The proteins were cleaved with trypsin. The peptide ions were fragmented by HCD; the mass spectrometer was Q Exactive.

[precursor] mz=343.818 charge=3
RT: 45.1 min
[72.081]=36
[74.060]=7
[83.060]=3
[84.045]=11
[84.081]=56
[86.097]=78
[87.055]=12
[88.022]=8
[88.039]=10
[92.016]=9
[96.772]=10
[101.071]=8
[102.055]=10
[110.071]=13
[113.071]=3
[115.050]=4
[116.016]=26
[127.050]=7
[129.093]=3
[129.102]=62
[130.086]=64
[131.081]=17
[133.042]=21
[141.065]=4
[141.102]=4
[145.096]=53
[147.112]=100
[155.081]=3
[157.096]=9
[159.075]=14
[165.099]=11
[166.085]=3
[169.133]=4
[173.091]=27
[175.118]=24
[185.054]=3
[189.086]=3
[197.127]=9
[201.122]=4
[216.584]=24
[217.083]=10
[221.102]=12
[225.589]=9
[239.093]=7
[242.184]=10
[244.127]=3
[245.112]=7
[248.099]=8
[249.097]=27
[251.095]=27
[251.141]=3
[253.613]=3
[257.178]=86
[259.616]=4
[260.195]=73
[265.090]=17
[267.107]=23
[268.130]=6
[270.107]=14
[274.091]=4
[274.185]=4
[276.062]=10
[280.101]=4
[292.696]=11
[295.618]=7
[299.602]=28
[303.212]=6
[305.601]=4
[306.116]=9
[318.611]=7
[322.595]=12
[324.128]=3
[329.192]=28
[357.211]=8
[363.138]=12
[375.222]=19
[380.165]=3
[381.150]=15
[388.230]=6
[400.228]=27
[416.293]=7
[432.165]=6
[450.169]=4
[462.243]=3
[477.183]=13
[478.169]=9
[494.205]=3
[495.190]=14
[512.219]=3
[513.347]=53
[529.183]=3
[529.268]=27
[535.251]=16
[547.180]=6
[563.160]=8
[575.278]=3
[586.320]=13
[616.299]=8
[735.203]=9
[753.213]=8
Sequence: EHGGNC[Carbamidomethyl]DIK
Match confidence: very strong, 99%
Not ruled out: n/a
Modifications: carbamidomethylation on C6
Chemical formula: C40H64N14O16S
Measured neutral mass: 1028.432 Da
Residues the ladder does not order: E1-H2
Interpreted peaks: [(147.11, "y1"), (86.10, "Imm-L/I"), (260.20, "y2"), (130.09, "y1-NH3"), (129.10, "y1-H2O"), (84.08, "Imm-K-NH3"), (249.10, "b2-H2O"), (267.11, "b2"), (133.04, "Imm-C(cam)"), (375.22, "y3"), (535.25, "y4"), (381.15, "b4"), (495.19, "b5"), (110.07, "Imm-H"), (477.18, "b5-H2O"), (87.06, "Imm-N"), (363.14, "b4-H2O"), (84.05, "Imm-E-H2O"), (242.18, "y2-H2O"), (88.04, "Imm-D"), (102.06, "a1"), (306.12, "b3-H2O"), (478.17, "b5-NH3"), (753.21, "b7-NH3"), (248.10, "b5++"), (357.21, "y3-H2O"), (74.06, "y1++"), (239.09, "b5-H2O++"), (268.13, "y4++"), (259.62, "y4-NH3++"), (324.13, "b3")]